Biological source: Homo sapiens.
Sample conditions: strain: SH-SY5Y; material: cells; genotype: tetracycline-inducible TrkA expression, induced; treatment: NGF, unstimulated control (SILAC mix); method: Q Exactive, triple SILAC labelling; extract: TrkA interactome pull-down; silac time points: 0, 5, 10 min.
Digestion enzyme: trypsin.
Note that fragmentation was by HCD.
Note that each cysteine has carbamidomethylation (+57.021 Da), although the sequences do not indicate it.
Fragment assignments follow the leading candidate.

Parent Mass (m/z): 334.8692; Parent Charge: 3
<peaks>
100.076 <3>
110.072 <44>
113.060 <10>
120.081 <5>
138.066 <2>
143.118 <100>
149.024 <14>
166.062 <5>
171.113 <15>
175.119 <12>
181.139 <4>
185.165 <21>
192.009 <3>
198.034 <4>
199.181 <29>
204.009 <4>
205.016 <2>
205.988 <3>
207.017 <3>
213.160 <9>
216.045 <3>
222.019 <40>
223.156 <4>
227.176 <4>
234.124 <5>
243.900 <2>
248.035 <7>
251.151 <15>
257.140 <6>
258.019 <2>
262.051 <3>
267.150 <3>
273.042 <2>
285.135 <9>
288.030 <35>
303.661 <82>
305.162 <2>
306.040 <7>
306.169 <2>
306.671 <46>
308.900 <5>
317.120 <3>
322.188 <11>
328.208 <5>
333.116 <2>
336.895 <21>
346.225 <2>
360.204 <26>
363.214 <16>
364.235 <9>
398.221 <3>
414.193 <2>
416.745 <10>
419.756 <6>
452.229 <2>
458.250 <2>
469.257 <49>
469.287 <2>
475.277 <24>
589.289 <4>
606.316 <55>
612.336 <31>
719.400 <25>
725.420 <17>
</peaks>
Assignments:
y1 +R: 175.119
y2 +F: 322.188
y3 +F: 469.257
y4 +H: 606.316
y4++: 303.661
y5 +L: 719.400
y5++: 360.204
y6++ +I: 416.745
b2 +AV: 171.113
y2-NH3: 305.162
y3-NH3: 452.229
y4-NH3: 589.289
a2: 143.118
int(VI-CO): 185.165
int(IL-CO): 199.181
int(VI): 213.160
int(LH-CO): 223.156
int(IL): 227.176
int(LH): 251.151
int(HF-CO): 257.140
int(HF): 285.135
int(ILH): 364.235
int(LHF): 398.221
immonium H: 110.072
immonium F: 120.081
Possible peptides:
  AVILHFFR | almost certain, 99%
Modifications: none
Formula: C50H75N13O9
Calculated mass: 1001.5811 Da
Precursor mass error: +4.7 ppm
Cleavages seen: 6 of 7
Source protein: Retrotransposon-like protein 1 (RTL1, A6NKG5)
Position in protein: 1074-1081
Organism: Homo sapiens
Neutral mass: 1001.586 Da